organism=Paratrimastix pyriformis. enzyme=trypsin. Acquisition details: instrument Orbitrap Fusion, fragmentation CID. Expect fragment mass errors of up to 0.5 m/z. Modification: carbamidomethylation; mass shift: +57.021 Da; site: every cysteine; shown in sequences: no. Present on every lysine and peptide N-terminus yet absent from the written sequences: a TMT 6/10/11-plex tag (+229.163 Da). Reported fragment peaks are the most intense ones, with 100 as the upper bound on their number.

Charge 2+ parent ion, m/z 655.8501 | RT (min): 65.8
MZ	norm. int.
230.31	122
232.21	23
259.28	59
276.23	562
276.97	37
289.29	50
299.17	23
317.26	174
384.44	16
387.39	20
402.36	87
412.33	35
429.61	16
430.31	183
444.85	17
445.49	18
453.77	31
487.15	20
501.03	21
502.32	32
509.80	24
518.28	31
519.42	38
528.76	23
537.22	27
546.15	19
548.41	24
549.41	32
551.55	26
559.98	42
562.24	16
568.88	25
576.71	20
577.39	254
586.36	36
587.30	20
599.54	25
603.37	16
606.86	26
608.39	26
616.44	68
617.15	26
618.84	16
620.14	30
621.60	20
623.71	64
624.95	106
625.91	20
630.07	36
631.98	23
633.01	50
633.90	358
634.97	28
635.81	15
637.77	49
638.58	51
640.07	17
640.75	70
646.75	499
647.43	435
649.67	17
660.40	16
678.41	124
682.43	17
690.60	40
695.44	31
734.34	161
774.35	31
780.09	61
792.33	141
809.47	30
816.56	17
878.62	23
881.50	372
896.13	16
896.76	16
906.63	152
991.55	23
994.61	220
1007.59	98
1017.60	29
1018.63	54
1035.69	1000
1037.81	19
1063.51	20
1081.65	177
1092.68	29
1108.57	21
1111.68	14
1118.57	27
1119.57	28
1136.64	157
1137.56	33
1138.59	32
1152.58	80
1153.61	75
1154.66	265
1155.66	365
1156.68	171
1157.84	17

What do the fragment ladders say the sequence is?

The precursor appears at m/z 655.8501 with charge 2+; its neutral mass is 1309.686 Da.

y ladder from the C-terminus, baseline water + proton = 19.018:
y2 276.23: +257.21 = possibly A + W, or C(+57.02) + P, or E + Q, or R + T (order not shown)
y? 734.34: +458.11 = possibly K(+229.16) + T (order not shown)
y? 881.50: +147.16 = F
y? 994.61: +113.11 = L/I
Beyond the last y ion, up to the whole peptide (MH+): 316.08 = S with the terminal +229.16

b series | from N-terminus | start H+ (1.007):
b1 317.26: +316.25 = S with the terminal +229.16
b2 430.31: +113.05 = L/I
b3 577.39: +147.08 = F
b4 678.41: +101.02 = T
b6 906.63: +228.22 = possibly D + L/I, or E + V, or M + P, or N + N (order not shown)
b7 1035.69: +129.06 = E
b8 1136.64: +100.95 = T
Delta (MH+ - H2O - last b): 156.04 = R

Partial sequence: SLFT{228.22}ETR. Any L could be I.

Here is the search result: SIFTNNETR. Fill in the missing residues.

228.22: NN, 228.086 by calculation
The peptide's calculated mass is 1309.683 Da.

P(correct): 99%
Assignments: 1035.69: b_7; 276.23: y_2; 646.75: prec-18(2+); 881.50: y_7; 577.39: b_3; 994.61: y_8; 430.31: b_2; 317.26: b_1; 734.34: y_6; 1136.64: b_8; 906.63: b_6; 678.41: b_4; 1007.59: a_7; 402.36: a_2; 259.28: y_2-17; 1018.63: b_7-17; 289.29: a_1; 412.33: b_2-18; 1137.56: b_8 iso1; 502.32: y_4-17; 549.41: a_3; 1017.60: b_7-18; 1119.57: b_8-17; 1118.57: b_8-18; 660.40: b_4-18